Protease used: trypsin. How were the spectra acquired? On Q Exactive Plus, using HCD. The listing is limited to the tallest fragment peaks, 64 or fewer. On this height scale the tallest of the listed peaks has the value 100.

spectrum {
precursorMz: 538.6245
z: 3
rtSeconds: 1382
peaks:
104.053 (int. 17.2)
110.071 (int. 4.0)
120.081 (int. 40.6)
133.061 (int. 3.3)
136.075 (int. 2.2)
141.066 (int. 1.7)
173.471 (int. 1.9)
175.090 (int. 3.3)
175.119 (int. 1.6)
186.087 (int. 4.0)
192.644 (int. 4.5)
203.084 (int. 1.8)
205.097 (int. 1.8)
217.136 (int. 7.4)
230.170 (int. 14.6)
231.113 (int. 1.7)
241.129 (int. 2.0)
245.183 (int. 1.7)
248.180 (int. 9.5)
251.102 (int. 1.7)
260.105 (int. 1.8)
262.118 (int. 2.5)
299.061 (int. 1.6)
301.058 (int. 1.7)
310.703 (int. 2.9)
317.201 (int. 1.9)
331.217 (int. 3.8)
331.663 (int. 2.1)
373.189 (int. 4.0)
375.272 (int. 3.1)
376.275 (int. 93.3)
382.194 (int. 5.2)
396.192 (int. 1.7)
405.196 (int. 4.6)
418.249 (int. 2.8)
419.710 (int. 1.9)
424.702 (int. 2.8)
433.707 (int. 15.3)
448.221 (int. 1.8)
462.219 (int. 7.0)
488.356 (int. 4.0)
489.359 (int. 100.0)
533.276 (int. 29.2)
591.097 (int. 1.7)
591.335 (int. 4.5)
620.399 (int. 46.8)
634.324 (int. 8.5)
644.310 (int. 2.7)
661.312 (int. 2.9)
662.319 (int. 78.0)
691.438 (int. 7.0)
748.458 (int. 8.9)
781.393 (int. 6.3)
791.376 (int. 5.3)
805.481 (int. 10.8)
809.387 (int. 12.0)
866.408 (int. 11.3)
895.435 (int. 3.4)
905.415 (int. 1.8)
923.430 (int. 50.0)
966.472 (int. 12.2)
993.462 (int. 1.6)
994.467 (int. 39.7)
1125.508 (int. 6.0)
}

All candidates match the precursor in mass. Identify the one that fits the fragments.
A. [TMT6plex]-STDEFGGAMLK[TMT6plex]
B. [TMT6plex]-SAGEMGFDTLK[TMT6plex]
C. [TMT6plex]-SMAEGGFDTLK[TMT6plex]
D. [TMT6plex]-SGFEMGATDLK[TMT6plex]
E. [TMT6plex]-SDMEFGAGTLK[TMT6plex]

Answer: A
Matching the b and y ions to the spectrum gives 17 for A, 5 for B, 5 for C, 5 for D and 5 for E.

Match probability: 99%
Annotation: 104.053 [immonium M]; 120.081 [immonium F]; 175.090 [int. AM-CO]; 186.087 [int. GGA]; 203.084 [int. AM]; 205.097 [int. FG]; 230.170 [tag ion]; 245.183 [y2^2]; 260.105 [int. GAM]; 262.118 [int. FGG]; 310.703 [y3^2]; 317.201 [b1]; 373.189 [int. GAML]; 376.275 [y1]; 418.249 [b2]; 489.359 [y2]; 533.276 [b3]; 620.399 [y3]; 634.324 [a4]; 644.310 [b4-H2O]; 662.319 [b4]; 691.438 [y4]; 748.458 [y5]; 781.393 [a5]; 791.376 [b5-H2O]; 805.481 [y6]; 809.387 [b5]; 866.408 [b6]; 895.435 [a7]; 905.415 [b7-H2O]; 923.430 [b7]; 966.472 [a8]; 994.467 [b8]; 1125.508 [b9]